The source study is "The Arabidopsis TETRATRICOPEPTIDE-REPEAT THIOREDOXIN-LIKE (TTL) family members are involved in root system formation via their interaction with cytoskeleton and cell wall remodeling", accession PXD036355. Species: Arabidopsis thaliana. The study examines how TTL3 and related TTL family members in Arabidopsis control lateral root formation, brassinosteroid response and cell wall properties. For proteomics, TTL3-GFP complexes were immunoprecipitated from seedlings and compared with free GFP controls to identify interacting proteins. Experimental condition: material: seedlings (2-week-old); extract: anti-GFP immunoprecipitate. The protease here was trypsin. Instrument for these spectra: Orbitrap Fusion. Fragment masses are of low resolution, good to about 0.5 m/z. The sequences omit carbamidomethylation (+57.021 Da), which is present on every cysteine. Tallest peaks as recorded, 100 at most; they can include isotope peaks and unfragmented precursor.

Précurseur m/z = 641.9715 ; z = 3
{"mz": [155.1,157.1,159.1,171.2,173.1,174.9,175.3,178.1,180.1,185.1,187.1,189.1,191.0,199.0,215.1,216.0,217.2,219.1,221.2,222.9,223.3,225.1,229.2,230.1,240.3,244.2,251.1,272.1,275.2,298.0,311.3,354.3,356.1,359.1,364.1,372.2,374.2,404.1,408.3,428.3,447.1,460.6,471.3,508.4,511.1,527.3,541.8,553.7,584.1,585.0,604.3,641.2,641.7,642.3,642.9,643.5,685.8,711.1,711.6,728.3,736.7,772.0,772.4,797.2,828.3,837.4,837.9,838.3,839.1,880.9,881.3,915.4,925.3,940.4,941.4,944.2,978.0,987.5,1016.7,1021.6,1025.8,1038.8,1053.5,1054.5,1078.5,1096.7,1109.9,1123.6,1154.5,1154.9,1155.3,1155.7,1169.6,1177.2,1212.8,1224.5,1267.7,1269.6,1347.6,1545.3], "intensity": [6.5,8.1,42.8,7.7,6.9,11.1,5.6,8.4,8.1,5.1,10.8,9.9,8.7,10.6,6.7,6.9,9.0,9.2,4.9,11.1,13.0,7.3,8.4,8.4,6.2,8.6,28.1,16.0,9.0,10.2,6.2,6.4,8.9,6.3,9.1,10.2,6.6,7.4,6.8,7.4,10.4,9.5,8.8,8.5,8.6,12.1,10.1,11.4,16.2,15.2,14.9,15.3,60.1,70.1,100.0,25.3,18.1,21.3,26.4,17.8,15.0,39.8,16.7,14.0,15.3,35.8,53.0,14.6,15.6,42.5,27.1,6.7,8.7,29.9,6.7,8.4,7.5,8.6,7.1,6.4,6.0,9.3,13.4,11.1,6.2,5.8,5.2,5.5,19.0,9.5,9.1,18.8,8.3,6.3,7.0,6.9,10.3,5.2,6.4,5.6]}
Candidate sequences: {"YSMSSTLTLTKDEYER": "confident"}
Modified residues: none | Theoretical neutral mass: 1922.8932 Da | Share of listed intensity explained: 22% | Peptide ends: one end was not made by the enzyme | Order taken from the database: S5-T6, T10-K11, D12-R16
Peak assignments: 157.1 (y1-18), 251.1 (b2), 356.1 (y5^2), 364.1 (b3-18), 527.3 (y8^2), 711.1 (y5), 728.3 (y12^2), 772.0 (y13^2), 837.4 (y14^2), 880.9 (y15^2), 940.4 (y7), 941.4 (y7 13C), 1053.5 (y8), 1054.5 (y8 13C), 1154.5 (y9), 1267.7 (y10)